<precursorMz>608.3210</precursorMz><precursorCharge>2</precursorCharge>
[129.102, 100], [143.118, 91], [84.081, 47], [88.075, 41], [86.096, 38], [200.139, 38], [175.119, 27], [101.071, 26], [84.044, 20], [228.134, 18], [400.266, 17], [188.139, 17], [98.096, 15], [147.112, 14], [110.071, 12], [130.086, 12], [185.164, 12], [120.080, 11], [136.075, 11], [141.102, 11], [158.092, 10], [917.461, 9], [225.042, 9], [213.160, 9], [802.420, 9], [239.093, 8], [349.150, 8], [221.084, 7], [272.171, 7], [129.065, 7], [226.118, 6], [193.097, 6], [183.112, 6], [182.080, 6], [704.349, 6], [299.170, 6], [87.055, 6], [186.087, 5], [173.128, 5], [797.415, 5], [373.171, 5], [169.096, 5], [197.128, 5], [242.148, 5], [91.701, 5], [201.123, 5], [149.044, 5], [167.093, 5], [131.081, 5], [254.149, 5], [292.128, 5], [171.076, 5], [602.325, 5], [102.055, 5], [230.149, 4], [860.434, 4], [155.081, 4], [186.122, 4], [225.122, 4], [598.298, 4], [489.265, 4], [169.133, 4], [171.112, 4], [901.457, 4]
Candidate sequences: {"[Carbamidomethyl]-IQDSLSDKPR": "possible"}
Peak identities: 84.044 imm. Q-NH3, 84.081 imm. K-NH3, 86.096 imm. L/I, 101.071 imm. Q, 143.118 a1, 158.092 y1-NH3, 171.112 b1, 175.119 y1, 272.171 y2, 299.170 b2, 400.266 y3, 602.325 y5, 917.461 y8

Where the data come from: Conditions of this sample: genotype: wild type. Peptides were produced with trypsin as the protease. Fragmentation used: HCD.